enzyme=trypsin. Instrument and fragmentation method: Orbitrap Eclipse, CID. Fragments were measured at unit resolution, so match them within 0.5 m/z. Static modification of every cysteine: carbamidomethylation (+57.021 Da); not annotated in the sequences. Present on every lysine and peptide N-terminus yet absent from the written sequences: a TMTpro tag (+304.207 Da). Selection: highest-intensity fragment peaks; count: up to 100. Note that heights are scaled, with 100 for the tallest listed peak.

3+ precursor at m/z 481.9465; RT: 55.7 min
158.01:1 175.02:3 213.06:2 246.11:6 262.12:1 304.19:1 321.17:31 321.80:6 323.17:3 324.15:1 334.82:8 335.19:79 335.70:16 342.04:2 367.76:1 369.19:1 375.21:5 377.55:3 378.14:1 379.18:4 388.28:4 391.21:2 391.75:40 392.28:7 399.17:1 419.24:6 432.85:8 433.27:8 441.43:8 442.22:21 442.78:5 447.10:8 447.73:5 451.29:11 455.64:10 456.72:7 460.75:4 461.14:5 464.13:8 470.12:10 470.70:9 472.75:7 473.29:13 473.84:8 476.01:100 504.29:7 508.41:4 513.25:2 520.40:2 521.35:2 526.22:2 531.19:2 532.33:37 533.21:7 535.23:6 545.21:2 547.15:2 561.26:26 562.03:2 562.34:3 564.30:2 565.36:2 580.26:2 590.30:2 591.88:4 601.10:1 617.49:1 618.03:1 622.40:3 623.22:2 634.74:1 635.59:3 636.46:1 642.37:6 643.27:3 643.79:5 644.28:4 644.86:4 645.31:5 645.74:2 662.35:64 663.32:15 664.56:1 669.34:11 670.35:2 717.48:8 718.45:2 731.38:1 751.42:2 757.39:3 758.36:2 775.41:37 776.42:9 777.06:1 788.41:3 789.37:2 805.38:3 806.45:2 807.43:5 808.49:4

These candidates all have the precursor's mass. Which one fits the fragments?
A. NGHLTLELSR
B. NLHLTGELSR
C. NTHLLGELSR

B

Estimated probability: 99%
Peak assignments:
mz,ion
175.02,y1
335.19,b3++
375.21,y3
388.28,y7++
391.21,a1
391.75,b4++
419.24,b1
442.22,b5++
470.70,b6++
476.01,precursor-H2O+++
532.33,b2
533.21,b2 M+1
561.26,y5
591.88,b8++
662.35,y6
663.32,y6 M+1
669.34,b3
670.35,b3 M+1
775.41,y7
776.42,y7 M+1